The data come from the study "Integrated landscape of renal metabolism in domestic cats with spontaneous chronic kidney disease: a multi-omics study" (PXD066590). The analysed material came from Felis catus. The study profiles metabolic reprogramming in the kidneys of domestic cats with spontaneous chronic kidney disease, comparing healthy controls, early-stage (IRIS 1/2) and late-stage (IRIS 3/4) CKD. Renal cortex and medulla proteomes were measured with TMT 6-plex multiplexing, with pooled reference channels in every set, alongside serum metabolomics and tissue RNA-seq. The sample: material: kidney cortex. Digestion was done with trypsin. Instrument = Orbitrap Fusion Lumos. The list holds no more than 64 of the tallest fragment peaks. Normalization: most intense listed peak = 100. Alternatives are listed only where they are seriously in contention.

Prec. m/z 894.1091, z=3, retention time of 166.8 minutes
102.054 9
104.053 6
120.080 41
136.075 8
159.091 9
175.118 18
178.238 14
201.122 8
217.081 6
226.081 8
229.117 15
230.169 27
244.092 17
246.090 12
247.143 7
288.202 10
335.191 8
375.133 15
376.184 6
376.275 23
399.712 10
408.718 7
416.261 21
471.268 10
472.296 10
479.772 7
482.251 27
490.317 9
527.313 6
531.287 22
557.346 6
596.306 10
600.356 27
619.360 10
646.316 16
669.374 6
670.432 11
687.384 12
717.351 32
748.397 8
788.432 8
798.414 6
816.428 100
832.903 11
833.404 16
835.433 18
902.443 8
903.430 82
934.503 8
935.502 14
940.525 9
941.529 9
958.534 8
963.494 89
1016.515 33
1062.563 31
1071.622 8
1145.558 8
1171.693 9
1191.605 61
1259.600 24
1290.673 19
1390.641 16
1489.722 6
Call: [TMT6plex]-ELQSEFVEVMNEIWAN[Deamidated]DQIR, 99%
Modified residues: a TMT 6/10/11-plex tag on the N-terminus and deamidation on N16; Molecular formula: C115[13C]4H183N28[15N]O39S; Precursor mass error: +0.1 ppm; Matched intensity: 75%; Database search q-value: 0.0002; Protein: enoyl-CoA hydratase (HADHA, A0ABI7XMS2); Species: Felis catus; Observed mass: 2679.305 Da
Peak labels:
175.118 → y1
288.202 → y2
416.261 → y3
531.287 → y4
646.316 → y5
717.351 → y6
903.430 → y7
1016.515 → y8
1145.558 → y9
1259.600 → y10
1390.641 → y11
472.296 → b2
600.356 → b3
687.384 → b4
816.428 → b5
963.494 → b6
1062.563 → b7
1191.605 → b8
1290.673 → b9
669.374 → b4-H2O
798.414 → b5-H2O
788.432 → a5
935.502 → a6
201.122 → internal-VE-CO
217.081 → internal-SE
226.081 → internal-NE-H2O
229.117 → internal-VE
244.092 → internal-NE
246.090 → internal-MN
247.143 → internal-FV
375.133 → internal-MNE
376.184 → internal-EFV
102.054 → imm(E)
104.053 → imm(M)
120.080 → imm(F)
159.091 → imm(W)
230.169 → tag ion